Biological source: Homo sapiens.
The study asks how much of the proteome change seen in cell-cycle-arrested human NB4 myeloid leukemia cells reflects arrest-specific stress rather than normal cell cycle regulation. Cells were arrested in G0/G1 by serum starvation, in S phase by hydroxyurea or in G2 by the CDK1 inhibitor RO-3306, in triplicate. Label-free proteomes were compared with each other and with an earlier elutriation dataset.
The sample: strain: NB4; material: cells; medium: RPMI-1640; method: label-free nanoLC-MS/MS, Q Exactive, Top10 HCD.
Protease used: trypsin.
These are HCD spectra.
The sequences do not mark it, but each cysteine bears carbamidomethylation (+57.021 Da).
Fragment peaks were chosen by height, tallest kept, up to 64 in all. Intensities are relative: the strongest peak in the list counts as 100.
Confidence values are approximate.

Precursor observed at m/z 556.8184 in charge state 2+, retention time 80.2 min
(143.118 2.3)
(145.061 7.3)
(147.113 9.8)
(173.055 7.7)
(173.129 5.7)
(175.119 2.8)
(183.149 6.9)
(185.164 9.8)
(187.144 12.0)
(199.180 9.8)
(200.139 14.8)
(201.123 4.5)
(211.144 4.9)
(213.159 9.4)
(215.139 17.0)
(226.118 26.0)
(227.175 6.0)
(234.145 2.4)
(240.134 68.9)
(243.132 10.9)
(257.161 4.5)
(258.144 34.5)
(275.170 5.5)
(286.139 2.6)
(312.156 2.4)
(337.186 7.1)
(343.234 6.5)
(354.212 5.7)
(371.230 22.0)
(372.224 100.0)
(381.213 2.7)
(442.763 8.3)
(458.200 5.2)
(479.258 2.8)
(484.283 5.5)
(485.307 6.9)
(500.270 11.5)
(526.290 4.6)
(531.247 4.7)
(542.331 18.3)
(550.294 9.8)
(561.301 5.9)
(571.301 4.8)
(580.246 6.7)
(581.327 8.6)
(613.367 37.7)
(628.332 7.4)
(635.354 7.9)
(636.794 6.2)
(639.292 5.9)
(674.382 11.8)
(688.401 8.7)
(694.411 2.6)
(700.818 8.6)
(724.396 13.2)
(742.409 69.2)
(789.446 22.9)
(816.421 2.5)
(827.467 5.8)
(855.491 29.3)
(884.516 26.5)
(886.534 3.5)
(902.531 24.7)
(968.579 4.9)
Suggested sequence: [Carbamyl]-TLIEAGLPQK (very high)
Modifications: carbamylation on the N-terminus
Formula: C49H85N13O16
Calculated mass: 1111.6237 Da
Backbone bonds with an ion: 9 of 9
From protein: Heterogeneous nuclear ribonucleoprotein R (HNRNPR, O43390)
Residues: 32-41
Protein's organism: Homo sapiens
Observed mass: 1111.622 Da
Order not shown by the fragments: none
Ions assigned: 145.061 -> b1+, 147.113 -> y1+, 183.149 -> int. LP-CO, 199.180 -> int. LI-CO, 211.144 -> int. LP, 215.139 -> int. IE-CO, 226.118 -> int. PQ, 227.175 -> int. LI, 240.134 -> b2-H2O+, 243.132 -> int. IE, 257.161 -> y2-H2O+, 258.144 -> b2+, 275.170 -> y2+, 343.234 -> a3+, 354.212 -> y3-H2O+, 371.230 -> b3+, 372.224 -> y3+, 485.307 -> y4+, 500.270 -> b4+, 542.331 -> y5+, 571.301 -> b5+, 613.367 -> y6+, 628.332 -> b6+, 724.396 -> y7-H2O+, 742.409 -> y7+, 855.491 -> y8+, 968.579 -> y9+